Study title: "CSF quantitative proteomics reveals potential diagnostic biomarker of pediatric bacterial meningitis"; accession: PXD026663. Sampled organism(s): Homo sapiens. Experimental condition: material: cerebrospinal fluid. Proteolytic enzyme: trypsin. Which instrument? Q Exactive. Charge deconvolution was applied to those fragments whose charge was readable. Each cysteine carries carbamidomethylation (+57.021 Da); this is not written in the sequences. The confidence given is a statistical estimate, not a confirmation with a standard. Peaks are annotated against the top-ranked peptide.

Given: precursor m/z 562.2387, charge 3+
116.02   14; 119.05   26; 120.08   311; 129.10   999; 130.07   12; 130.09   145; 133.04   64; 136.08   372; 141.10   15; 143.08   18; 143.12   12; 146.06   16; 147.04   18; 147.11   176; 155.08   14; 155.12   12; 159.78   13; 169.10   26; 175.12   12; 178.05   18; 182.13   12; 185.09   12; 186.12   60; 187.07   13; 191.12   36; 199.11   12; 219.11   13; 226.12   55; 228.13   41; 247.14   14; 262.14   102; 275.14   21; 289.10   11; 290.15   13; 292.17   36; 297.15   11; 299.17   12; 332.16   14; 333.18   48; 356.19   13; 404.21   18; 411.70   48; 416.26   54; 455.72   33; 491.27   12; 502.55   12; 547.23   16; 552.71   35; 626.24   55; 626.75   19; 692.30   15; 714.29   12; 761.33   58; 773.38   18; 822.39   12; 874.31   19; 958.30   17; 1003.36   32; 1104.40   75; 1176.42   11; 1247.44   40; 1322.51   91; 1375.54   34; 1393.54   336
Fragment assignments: 120.08 = Imm-F; 129.10 = y1-H2O; 130.09 = y1-NH3; 133.04 = Imm-C(cam); 136.08 = Imm-Y; 143.08 = internal AA; 147.11 = y1; 187.07 = internal AD; 191.12 = internal AF-CO; 219.11 = internal AF; 262.14 = y2; 275.14 = b2-NH3; 289.10 = internal CQ; 290.15 = internal AAF; 292.17 = b2; 333.18 = y3; 404.21 = y4; 552.71 = y9 2+; 626.24 = y10 2+; 692.30 = y6; 761.33 = y13 2+; 1003.36 = y8; 1104.40 = y9; 1322.51 = y11; 1375.54 = y12-H2O; 1393.54 = y12
Peptide: YKAAFTECCQAADK, carrying a sodium ion in place of a proton (+21.982 Da) at an undetermined site (0.90)
From protein: Albumin (ALB, P02768)
Taxon: Homo sapiens
Measured neutral mass: 1683.694 Da